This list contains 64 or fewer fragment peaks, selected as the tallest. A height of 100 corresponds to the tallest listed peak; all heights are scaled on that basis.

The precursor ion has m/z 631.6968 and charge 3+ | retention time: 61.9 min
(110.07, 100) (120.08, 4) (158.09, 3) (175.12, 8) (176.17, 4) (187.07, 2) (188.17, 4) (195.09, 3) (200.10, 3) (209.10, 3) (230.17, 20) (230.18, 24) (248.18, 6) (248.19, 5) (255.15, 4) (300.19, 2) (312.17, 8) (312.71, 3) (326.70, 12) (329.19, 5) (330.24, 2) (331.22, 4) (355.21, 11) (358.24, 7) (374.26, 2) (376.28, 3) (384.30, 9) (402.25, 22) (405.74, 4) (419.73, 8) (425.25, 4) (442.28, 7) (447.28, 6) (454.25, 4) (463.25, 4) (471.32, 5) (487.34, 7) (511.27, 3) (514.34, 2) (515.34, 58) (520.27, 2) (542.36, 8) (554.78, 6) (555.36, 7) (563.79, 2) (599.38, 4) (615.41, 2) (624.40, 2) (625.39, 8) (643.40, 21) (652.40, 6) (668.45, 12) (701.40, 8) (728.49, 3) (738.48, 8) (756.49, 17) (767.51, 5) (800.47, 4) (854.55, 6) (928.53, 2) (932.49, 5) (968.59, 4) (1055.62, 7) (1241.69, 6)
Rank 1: (tmt)-TALHGESNSVLIIGPR, 99%
Theoretical neutral mass: 1892.0683 Da
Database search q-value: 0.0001
Protein's organism: Homo sapiens
Neutral mass: 1892.069 Da
Ions assigned: 110.07 [Imm-H], 158.09 [y1-NH3], 175.12 [y1], 187.07 [internal-GE], 195.09 [internal-HG], 230.17 [cleaved tag], 255.15 [y2-NH3], 300.19 [internal-SVL], 312.17 [y3-NH3], 326.70 [b4^2], 329.19 [y3], 331.22 [b1], 355.21 [b5^2], 374.26 [a2], 402.25 [b2], 419.73 [b6^2], 425.25 [y4-NH3], 442.28 [y4], 454.25 [b7-H2O^2], 463.25 [b7^2], 487.34 [a3], 511.27 [b8-H2O^2], 515.34 [b3], 520.27 [b8^2], 554.78 [b9-H2O^2], 555.36 [y5], 563.79 [b9^2], 624.40 [a4], 652.40 [b4], 668.45 [y6], 767.51 [y7], 854.55 [y8], 968.59 [y9], 1055.62 [y10], 1241.69 [y12]

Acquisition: Species of origin: Homo sapiens. Sample conditions: run type: fraction series; material: cells; fraction: 8. The protein sample was treated with trypsin for digestion. Instrument: Q Exactive HF, HCD.